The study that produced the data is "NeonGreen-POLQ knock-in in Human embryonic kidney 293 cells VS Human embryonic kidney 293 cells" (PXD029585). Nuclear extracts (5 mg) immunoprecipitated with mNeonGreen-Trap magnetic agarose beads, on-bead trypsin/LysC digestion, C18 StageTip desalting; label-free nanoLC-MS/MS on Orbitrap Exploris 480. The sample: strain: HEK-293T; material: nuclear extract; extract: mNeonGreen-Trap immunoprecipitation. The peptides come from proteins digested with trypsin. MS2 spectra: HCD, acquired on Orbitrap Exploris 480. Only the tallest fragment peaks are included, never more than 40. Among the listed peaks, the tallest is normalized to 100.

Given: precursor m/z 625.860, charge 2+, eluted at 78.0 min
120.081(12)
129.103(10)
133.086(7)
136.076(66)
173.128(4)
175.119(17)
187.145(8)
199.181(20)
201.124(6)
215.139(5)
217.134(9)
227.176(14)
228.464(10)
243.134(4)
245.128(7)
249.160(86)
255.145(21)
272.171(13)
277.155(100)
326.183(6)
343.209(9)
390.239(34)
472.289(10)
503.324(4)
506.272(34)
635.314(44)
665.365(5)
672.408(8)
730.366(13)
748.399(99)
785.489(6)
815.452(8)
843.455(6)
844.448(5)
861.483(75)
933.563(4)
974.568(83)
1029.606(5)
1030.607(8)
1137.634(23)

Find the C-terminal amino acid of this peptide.
R, arginine.

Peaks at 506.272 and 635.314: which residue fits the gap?
They sit 129.042 apart, and that matches glutamate (E) (residue mass 129.043).

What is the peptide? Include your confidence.
IYLILEYAPR
Certainty: 0.99
Also possible: none found

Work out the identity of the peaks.
- b2, 277.155
- y6, 748.399
- a2, 249.160
- y8, 974.568
- y7, 861.483
- immonium Y, 136.076
- y5, 635.314
- b3, 390.239
- y4, 506.272
- y9, 1137.634
- y2-17, 255.145
- int. LI-28, 199.181
- y1, 175.119
- int. LI, 227.176
- y2, 272.171
- y3, 343.209
- y3-17, 326.183
- int. LE-28, 215.139
- int. LE, 243.134
- b4, 503.324

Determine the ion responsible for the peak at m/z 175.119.
Peak at m/z 175.119, assigned y1: the last residue (R), charge 1+.

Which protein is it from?
Aurora kinase B (AURKB, Q96GD4), residues 150 to 159.

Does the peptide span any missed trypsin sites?
None were missed.

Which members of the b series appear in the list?
b2, b3 and b4.